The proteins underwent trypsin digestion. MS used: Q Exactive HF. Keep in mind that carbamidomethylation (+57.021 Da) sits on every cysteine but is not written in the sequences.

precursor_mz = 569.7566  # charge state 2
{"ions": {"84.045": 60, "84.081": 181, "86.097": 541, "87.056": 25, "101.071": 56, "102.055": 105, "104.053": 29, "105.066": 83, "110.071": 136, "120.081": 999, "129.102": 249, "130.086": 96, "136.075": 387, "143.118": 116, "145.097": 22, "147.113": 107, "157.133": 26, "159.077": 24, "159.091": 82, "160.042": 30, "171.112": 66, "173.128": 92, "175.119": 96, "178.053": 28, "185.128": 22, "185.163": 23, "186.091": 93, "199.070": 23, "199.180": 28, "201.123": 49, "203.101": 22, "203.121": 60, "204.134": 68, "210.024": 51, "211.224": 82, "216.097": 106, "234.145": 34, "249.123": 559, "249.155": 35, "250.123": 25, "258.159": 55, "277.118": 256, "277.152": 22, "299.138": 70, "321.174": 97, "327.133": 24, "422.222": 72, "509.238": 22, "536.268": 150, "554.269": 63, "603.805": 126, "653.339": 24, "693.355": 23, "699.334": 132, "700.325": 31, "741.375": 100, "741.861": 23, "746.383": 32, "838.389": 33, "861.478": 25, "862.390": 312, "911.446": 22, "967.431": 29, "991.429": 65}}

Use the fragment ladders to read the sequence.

Precursor: m/z 569.7566; charge: 2+; neutral mass: 1137.499 Da.

y ladder from the C-terminus, baseline water + proton = 19.018:
y1 147.113: +128.095 = K
y2 234.145: +87.032 = S
y3 321.174: +87.029 = S
y4 422.222: +101.048 = T
y5 536.268: +114.046 = N
y6 699.334: +163.066 = Y
y7 862.390: +163.056 = Y
y8 991.429: +129.039 = E
MH+ - last y ion: 147.08 = F

The spectrum is assigned to FEYYNTSSK, calculated mass 1137.498 Da.

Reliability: 99%
Fragment matches: imm(F) = 120.081 | a2+ = 249.123 | imm(Y) = 136.075 | y7+ = 862.390 | b2+ = 277.118 | y1-H2O+ = 129.102 | imm(K-NH3) = 84.081 | y5+ = 536.268 | y6+ = 699.334 | y1+ = 147.113 | int NT = 216.097 | imm(E) = 102.055 | y3+ = 321.174 | y1-NH3+ = 130.086 | y4+ = 422.222 | int YY-CO = 299.138 | y8+ = 991.429 | imm(E-H2O) = 84.045 | y2+ = 234.145 | imm(N) = 87.056 | int YY = 327.133 | y4-NH3++ = 203.101